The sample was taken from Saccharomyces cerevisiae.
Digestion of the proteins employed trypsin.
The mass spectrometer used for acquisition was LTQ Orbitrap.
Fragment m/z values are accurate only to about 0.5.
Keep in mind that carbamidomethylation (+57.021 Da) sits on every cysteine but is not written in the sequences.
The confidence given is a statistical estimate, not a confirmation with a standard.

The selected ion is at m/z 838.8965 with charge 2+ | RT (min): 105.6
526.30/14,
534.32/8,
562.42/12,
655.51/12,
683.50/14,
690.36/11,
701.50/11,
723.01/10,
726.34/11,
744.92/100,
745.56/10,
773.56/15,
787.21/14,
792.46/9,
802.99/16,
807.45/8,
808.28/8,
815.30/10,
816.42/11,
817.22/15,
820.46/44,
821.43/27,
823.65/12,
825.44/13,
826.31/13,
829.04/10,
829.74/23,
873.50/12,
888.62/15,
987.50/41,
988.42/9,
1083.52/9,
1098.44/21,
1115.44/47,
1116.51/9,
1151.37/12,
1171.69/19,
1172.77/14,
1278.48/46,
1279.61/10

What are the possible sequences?
MGPLYQNFAEFMTK
Conf.: 99%
Also possible: -

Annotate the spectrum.
- 526.30: y4
- 534.32: a5
- 562.42: b5
- 655.51: y5
- 690.36: b6
- 726.34: y6
- 744.92: y12++
- 773.56: y13++
- 829.74: parent-H2O++
- 873.50: y7
- 987.50: y8
- 988.42: y8 M+1
- 1098.44: y9-NH3
- 1115.44: y9
- 1116.51: y9 M+1
- 1151.37: b10
- 1278.48: y10
- 1279.61: y10 M+1